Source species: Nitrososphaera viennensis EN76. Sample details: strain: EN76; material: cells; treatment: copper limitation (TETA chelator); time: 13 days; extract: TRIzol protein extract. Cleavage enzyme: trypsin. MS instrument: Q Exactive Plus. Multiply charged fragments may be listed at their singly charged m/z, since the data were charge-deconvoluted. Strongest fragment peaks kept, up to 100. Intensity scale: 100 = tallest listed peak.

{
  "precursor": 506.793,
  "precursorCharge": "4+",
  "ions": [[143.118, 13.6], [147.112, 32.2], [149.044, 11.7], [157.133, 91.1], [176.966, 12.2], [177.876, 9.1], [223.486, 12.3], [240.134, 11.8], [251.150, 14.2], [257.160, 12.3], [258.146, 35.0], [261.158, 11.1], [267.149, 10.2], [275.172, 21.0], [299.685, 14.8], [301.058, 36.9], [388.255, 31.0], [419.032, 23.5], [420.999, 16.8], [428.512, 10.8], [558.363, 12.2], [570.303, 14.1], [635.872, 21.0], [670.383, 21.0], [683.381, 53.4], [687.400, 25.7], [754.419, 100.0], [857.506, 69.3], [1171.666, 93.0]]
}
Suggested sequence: AIDRAVGAVGEKGLEGLLQK
Estimated confidence: good
Not ruled out: none
Elemental formula: C88H154N26O28 | Calculated monoisotopic mass: 2023.1426 Da | Intensity explained: 71% | Bond coverage: 9 of 19 | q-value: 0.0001 | Protein match: Putative thioredoxin (trxA1, A0A060HL08) | Position in protein: 92-111 | Species: Nitrososphaera viennensis | Neutral mass: 2023.143 Da | Order taken from the database: A1-G7, G10-K12, G13-L14, G16-L17
Peak annotations:
147.112: y1+
157.133: a2+
257.160: y2-H2O+
258.146: y2-NH3+
275.172: y2+
388.255: y3+
558.363: y5+
635.872: y12++
683.381: b7+
687.400: y6+
754.419: b8+
857.506: y8+
1171.666: y11+